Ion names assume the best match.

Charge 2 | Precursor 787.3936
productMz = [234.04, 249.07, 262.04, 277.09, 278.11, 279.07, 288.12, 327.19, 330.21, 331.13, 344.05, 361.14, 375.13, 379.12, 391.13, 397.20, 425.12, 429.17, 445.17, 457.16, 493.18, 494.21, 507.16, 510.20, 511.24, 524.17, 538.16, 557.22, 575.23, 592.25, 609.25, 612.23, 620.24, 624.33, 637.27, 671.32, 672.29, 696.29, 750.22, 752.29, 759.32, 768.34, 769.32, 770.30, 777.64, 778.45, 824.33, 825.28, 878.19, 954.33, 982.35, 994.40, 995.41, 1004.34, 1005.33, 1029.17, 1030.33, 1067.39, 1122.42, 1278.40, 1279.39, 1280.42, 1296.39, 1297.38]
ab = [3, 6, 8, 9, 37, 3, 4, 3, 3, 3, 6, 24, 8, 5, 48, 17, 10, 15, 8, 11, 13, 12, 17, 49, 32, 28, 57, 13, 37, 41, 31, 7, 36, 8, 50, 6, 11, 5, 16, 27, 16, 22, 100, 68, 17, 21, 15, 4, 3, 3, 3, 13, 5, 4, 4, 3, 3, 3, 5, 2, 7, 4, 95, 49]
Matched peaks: 278.11 = y2 | 375.13 = y3-H2O | 507.16 = y4 | 620.24 = y5 | 637.27 = b6 | 750.22 = b7 | 752.29 = y13 2+ | 778.45 = precursor-H2O 2+ | 824.33 = y7 | 825.28 = y7 isotope | 954.33 = b9 | 994.40 = y9 | 995.41 = y9 isotope | 1067.39 = b10 | 1122.42 = y10 | 1278.40 = b12-H2O | 1279.39 = b12-NH3 | 1280.42 = b12-NH3 isotope | 1296.39 = b12 | 1297.38 = b12 isotope
Suggested sequence: ANEHQGIGFLNDPR(+6)
Assignment confidence: very high, 99%
Other possibilities: none close
Mods: a heavy SILAC label on R14
Elemental formula: C61[13C]6H102N22O22
Mass error: -0.9 ppm
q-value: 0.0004
Species: Homo sapiens
Neutral mass: 1572.773 Da
Order not fixed by the main ion series: N2-H4, G8-F9, N11-D12, P13-R14

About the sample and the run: The sample was taken from Homo sapiens. Protease used: trypsin. Measurements were performed with LTQ Orbitrap Velos as the instrument. Fragments were measured at unit resolution, so match them within 0.5 m/z.